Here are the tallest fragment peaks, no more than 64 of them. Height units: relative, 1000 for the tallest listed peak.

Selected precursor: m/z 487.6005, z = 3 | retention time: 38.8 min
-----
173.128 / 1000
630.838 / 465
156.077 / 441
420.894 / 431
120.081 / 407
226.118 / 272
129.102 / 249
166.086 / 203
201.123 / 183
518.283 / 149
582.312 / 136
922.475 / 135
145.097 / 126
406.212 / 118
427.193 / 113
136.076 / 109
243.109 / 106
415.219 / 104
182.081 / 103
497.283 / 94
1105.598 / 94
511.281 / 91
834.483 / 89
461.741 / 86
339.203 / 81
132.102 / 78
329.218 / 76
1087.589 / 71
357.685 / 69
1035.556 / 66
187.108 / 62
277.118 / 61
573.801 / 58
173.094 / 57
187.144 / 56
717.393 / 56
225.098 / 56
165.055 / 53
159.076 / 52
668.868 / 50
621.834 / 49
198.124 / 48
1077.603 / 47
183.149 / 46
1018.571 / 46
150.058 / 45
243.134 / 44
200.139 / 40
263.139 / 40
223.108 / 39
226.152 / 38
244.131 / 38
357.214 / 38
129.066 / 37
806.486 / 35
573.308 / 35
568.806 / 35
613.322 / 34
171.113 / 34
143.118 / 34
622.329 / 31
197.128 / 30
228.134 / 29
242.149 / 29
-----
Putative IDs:
#1 SLPQLPRELPSSH: 0.99
Mods: none | Mass error: +0.9 ppm | Matched intensity: 56% | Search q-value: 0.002 | Precursor neutral mass: 1459.780 Da
Annotated peaks: a2+ at 173.128, y11++ at 630.838, y1+ at 156.077, y11+++ at 420.894, int PQ at 226.118, b2+ at 201.123, y9++ at 518.283, y10++ at 582.312, y8+ at 922.475, y4+ at 427.193, y2+ at 243.109, y8++ at 461.741, int LPQ at 339.203, y9+ at 1035.556, y10-NH3++ at 573.801, y2-H2O+ at 225.098, y11-H2O++ at 621.834, int PQ-CO at 198.124, int EL at 243.134, y10-H2O++ at 573.308, y11-NH3++ at 622.329, int QL at 242.149

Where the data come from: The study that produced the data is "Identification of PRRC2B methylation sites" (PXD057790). This sample is of Homo sapiens origin. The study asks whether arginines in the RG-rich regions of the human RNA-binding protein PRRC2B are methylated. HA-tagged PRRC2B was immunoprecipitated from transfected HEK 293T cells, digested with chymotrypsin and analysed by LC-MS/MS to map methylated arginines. Recorded for this sample: strain: HEK 293T; extract: chymotrypsin digest. Enzyme: chymotrypsin. MS/MS on Q Exactive, fragmentation by HCD.